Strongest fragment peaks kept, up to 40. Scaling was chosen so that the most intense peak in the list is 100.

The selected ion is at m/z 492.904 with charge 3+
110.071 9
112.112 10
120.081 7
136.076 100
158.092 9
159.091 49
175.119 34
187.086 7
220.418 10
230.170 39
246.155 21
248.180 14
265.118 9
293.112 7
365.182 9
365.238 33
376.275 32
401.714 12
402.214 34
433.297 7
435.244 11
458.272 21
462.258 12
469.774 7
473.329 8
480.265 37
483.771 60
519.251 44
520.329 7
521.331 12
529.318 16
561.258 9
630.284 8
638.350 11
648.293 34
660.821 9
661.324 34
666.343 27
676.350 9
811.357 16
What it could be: {"[+229.1629]-YSWYEGSEAR": "99%"}
Stretches of unproven order: Y1-S2, G6-E8
Assignments:
110.071 9 unknown
112.112 10 unknown
120.081 7 unknown
136.076 100 Y immonium
158.092 9 y1-NH3
159.091 49 W immonium
175.119 34 y1
187.086 7 unknown
220.418 10 unknown
230.170 39 tag ion
246.155 21 y2
248.180 14 unknown
265.118 9 YE-CO internal
293.112 7 YE internal
365.182 9 unknown
365.238 33 a1
376.275 32 unknown
401.714 12 unknown
402.214 34 unknown
433.297 7 unknown
435.244 11 unknown
458.272 21 unknown
462.258 12 b2-H2O
469.774 7 unknown
473.329 8 unknown
480.265 37 b2
483.771 60 unknown
519.251 44 y5
520.329 7 unknown
521.331 12 unknown
529.318 16 unknown
561.258 9 unknown
630.284 8 y6-H2O
638.350 11 a3
648.293 34 y6
660.821 9 unknown
661.324 34 unknown
666.343 27 b3
676.350 9 unknown
811.357 16 y7

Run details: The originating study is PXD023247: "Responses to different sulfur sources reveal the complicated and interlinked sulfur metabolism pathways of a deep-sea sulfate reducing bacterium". The origin of the sample is Oceanidesulfovibrio marinus. Experimental condition: run type: fraction series; strain: CS1; material: cells. Digested with trypsin. Which instrument and fragmentation? Q Exactive Plus and HCD.